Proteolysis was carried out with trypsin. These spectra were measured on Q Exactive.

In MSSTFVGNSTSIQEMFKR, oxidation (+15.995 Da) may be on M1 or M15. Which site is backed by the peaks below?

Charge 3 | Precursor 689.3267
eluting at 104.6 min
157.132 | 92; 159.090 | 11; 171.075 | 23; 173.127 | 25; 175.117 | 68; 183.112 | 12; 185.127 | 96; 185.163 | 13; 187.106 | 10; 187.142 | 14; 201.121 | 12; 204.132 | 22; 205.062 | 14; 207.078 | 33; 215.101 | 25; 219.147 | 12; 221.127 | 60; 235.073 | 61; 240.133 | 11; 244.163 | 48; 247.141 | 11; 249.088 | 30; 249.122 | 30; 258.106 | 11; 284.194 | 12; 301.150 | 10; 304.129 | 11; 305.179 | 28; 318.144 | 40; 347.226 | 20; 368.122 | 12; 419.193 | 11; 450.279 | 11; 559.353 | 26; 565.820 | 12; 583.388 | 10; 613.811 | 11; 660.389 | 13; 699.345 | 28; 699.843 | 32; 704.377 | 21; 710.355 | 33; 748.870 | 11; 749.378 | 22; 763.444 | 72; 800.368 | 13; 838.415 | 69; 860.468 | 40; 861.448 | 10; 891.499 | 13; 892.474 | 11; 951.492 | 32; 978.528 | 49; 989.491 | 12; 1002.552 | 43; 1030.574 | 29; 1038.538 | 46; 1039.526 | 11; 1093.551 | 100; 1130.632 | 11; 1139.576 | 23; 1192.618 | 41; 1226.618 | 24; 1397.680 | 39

A modification at M1 accounts for b_2 at 235.073, y_6 at 838.415 and y_8 at 1038.538, whereas one at M15 does not. Localized to M1: M(ox)SSTFVGNSTSIQEMFKR.

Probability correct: 99%
Ion assignments:
171.075	b_2-CH4SO
175.117	y_1
207.078	a_2
235.073	b_2
258.106	b_3-CH4SO
450.279	y_3
613.811	y_10^2+
699.345	y_12^2+
699.843	y_12^2+ M+1
710.355	y_5
748.870	y_13^2+
838.415	y_6
951.492	y_7
1038.538	y_8
1139.576	y_9
1226.618	y_10
1397.680	y_12